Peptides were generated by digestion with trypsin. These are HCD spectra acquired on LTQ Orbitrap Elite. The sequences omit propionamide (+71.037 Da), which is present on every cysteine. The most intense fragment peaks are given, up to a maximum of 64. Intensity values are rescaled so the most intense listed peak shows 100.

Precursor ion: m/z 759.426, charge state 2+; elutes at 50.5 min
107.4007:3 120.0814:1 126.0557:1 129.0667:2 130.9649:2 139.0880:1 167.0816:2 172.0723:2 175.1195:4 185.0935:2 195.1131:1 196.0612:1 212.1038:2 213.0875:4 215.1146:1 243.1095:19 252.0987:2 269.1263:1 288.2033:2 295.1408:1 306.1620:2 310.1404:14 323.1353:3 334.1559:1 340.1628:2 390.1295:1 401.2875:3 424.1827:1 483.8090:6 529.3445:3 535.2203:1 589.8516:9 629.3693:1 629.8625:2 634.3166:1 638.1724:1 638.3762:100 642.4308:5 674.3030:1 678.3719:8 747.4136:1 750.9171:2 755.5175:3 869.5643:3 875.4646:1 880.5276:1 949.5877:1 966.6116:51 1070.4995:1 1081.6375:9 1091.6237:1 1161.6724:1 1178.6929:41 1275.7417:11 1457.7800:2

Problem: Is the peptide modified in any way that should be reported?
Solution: No.

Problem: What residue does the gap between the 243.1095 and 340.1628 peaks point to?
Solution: The gap equals 97.0533 and corresponds to proline (P), which has a residue mass of 97.0528.

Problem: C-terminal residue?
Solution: R, arginine.

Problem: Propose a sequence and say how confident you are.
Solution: AGNPPDPNLLQLLR
Match confidence: almost certain

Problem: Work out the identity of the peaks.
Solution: 175.1195: y1, 288.2033: y2, 401.2875: y3, 529.3445: y4, 642.4308: y5, 755.5175: y6, 869.5643: y7, 966.6116: y8, 483.8090: y8++, 1081.6375: y9, 1178.6929: y10, 589.8516: y10++, 1275.7417: y11, 638.3762: y11++, 129.0667: b2, 243.1095: b3, 340.1628: b4, 949.5877: y8-NH3, 1161.6724: y10-NH3, 629.3693: y11-H2O++, 629.8625: y11-NH3++, 323.1353: b4-NH3, 535.2203: b6-NH3, 215.1146: a3, 750.9171: parent-NH3++, 172.0723: internal-GN, 185.0935: internal-PD-CO, 195.1131: internal-PP, 212.1038: internal-NP, 213.0875: internal-PD, 269.1263: internal-GNP, 310.1404: internal-PPD, 424.1827: internal-NPPD, 634.3166: internal-PPDPNL

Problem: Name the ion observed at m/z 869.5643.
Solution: mz=869.5643; ion=y7; description=the last 7 residues (NLLQLLR), charge 1+